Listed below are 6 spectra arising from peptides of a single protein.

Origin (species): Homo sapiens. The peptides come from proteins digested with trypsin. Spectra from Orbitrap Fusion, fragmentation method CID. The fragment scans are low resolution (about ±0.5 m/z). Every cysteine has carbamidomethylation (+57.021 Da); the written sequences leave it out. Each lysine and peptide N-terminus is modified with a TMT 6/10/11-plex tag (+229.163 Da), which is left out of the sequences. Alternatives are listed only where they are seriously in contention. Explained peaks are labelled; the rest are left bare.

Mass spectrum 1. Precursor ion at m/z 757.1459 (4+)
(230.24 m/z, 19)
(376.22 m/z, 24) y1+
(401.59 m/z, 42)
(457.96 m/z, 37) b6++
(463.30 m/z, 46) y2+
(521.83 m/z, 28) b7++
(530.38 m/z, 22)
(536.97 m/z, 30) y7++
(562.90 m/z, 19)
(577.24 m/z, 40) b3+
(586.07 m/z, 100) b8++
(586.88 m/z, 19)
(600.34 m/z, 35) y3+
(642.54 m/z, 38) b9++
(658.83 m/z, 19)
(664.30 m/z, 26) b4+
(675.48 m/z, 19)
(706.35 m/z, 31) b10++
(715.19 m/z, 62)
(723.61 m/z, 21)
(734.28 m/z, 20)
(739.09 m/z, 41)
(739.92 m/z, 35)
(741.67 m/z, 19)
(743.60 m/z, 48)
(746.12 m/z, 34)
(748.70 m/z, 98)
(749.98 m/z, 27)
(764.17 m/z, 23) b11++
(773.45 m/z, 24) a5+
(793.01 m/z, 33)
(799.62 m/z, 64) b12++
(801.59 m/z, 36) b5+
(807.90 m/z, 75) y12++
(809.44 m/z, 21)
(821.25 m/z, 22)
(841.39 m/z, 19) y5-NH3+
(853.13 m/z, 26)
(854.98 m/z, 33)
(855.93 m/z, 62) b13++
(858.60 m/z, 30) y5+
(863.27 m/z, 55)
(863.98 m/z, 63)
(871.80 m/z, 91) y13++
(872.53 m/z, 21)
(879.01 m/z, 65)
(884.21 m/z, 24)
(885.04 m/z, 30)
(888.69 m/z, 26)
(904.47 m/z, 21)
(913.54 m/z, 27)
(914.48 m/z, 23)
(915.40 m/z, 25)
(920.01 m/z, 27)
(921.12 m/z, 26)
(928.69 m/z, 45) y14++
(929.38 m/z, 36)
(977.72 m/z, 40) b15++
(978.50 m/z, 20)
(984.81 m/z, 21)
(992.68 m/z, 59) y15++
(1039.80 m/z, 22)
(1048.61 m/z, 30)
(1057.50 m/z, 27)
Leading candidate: EFASHLQQLQDALNELTEEHSK
Confidence in the match: secure, 99%

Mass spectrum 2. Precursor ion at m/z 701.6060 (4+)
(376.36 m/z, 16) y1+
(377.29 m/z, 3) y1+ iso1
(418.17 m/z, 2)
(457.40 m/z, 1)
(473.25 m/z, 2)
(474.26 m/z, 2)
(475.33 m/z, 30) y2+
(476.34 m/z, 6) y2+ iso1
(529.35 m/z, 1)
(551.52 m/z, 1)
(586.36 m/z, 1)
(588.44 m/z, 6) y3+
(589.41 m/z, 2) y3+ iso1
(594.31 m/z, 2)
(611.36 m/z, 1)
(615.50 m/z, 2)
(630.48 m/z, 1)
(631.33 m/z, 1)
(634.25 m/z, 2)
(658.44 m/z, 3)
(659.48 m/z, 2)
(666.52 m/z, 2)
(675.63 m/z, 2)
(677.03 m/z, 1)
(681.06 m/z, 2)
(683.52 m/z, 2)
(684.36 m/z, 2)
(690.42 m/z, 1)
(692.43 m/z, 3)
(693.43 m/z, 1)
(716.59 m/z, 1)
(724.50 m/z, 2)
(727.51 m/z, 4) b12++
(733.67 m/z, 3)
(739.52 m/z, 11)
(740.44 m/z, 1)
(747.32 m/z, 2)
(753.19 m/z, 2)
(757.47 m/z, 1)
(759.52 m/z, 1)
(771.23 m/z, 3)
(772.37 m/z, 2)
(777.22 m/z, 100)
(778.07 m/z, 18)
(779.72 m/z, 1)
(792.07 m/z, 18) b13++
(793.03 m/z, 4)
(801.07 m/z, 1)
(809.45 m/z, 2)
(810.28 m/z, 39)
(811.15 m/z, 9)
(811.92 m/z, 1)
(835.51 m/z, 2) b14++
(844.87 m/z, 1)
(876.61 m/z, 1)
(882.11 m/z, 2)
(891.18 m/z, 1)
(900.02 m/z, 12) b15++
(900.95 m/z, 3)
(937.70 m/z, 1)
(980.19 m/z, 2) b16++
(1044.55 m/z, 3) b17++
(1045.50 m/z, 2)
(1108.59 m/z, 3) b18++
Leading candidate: ELAEAMAAQHTAESECEQLVK
Confidence in the match: secure, 99%

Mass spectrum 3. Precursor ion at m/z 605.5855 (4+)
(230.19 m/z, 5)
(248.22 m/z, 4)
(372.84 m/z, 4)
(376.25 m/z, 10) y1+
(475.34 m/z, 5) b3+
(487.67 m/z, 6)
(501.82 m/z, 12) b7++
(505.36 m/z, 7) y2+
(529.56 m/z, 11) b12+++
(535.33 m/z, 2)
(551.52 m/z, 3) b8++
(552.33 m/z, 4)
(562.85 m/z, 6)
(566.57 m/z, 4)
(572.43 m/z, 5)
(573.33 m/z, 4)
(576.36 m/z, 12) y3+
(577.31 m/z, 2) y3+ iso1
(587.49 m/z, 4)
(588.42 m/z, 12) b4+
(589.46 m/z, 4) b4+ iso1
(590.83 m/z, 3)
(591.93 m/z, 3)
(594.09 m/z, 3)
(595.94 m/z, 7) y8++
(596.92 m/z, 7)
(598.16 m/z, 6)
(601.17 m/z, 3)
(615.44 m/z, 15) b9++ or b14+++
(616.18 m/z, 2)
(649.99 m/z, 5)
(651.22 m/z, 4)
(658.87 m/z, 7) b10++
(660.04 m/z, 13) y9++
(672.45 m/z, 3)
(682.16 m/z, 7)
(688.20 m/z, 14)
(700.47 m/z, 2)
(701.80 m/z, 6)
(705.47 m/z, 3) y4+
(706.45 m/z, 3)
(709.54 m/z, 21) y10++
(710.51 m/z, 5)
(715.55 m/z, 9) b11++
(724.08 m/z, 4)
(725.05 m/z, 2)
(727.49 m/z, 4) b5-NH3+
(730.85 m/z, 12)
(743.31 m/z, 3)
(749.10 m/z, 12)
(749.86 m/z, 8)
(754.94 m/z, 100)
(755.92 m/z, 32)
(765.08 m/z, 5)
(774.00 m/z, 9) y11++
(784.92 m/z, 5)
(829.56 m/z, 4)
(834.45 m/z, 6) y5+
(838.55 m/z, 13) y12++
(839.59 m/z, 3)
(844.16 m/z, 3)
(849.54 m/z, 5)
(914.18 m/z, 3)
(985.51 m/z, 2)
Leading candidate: SSALREEVQSLREEAEK
Confidence in the match: secure, 99%

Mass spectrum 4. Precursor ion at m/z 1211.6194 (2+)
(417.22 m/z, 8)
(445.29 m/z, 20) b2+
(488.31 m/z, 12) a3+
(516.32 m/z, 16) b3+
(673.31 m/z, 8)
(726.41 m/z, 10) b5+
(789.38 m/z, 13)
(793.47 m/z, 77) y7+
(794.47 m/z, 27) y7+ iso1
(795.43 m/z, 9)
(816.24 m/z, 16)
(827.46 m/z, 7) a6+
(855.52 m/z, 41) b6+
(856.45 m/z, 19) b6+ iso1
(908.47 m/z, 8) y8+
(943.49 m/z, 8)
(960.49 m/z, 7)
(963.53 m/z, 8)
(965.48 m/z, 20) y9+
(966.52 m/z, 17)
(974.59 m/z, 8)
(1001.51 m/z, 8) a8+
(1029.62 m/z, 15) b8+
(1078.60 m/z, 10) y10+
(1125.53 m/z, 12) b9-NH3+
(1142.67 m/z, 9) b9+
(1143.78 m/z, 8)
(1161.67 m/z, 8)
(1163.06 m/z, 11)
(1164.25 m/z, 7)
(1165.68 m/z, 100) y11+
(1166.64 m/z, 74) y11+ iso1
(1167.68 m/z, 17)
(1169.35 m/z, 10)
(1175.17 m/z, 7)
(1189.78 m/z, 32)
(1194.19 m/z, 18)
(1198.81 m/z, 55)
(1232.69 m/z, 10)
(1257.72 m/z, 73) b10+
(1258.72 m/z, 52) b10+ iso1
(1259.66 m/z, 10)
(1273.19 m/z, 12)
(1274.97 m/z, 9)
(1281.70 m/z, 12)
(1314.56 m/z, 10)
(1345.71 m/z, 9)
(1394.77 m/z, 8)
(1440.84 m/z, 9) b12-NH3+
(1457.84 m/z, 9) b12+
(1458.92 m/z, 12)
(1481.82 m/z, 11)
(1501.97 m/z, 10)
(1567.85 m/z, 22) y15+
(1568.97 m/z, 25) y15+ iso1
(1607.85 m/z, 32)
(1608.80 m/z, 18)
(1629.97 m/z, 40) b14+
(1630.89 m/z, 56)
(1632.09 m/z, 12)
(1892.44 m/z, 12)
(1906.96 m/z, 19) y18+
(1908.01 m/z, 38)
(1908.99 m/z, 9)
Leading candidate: SQAPLESSLDSLGDVFLDSGR
Confidence in the match: secure, 99%

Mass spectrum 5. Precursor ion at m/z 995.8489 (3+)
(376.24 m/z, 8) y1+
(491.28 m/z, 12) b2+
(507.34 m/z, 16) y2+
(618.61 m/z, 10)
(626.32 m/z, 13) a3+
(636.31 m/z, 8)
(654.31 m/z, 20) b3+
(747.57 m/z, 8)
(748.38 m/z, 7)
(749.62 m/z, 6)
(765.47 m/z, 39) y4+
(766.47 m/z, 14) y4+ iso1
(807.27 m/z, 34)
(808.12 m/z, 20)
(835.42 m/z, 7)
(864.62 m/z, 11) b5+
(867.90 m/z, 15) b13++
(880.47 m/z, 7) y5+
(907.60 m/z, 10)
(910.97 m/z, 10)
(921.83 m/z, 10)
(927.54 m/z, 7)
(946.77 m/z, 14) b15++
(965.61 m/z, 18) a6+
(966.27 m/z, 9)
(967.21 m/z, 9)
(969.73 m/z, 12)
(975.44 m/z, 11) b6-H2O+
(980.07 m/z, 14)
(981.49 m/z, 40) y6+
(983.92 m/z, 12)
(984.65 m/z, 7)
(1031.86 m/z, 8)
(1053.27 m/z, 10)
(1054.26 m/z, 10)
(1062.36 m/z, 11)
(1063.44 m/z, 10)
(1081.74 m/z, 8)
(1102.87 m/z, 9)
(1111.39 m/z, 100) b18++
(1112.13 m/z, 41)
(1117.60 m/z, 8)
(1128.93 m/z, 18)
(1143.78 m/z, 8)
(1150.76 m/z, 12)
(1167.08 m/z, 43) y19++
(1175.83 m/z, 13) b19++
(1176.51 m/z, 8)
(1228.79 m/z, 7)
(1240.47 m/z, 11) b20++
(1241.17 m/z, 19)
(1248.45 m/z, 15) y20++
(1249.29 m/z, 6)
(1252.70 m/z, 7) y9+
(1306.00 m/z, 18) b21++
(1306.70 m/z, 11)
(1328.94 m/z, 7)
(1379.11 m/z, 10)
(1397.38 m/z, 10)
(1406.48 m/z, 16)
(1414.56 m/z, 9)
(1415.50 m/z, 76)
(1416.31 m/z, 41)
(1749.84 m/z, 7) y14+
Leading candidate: TCYPLESRPSLSLGTITDEEMK
Confidence in the match: secure, 99%

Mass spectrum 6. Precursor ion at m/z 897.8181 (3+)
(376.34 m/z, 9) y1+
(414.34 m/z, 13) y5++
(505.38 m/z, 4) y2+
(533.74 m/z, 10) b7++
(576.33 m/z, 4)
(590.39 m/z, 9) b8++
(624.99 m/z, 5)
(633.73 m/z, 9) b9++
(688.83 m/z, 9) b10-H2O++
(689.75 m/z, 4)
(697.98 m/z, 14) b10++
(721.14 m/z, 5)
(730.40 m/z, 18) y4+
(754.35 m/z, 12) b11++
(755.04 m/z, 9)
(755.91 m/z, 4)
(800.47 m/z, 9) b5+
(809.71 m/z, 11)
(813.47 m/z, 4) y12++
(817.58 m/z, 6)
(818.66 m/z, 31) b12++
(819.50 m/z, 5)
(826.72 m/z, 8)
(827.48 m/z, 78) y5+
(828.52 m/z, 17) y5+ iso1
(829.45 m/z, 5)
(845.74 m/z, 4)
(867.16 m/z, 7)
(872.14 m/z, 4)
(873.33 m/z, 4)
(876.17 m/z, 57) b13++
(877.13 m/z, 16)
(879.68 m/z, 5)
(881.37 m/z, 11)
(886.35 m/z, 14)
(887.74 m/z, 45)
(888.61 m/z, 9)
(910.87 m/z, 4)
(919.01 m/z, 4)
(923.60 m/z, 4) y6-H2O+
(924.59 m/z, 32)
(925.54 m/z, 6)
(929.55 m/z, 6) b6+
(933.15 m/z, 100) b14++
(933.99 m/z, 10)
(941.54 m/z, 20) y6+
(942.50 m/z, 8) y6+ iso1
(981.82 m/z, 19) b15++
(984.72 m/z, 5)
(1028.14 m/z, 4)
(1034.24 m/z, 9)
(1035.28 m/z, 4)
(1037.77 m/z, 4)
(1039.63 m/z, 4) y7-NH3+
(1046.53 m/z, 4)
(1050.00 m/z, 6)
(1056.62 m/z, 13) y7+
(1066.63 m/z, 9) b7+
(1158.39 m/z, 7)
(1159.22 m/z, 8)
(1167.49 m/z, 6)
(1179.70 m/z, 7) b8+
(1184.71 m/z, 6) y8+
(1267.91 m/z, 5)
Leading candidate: LSQLEEHLSQLQDNPPQEK
Confidence in the match: secure, 99%

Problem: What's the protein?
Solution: Nuclear mitotic apparatus protein 1 (NUMA1, Q14980).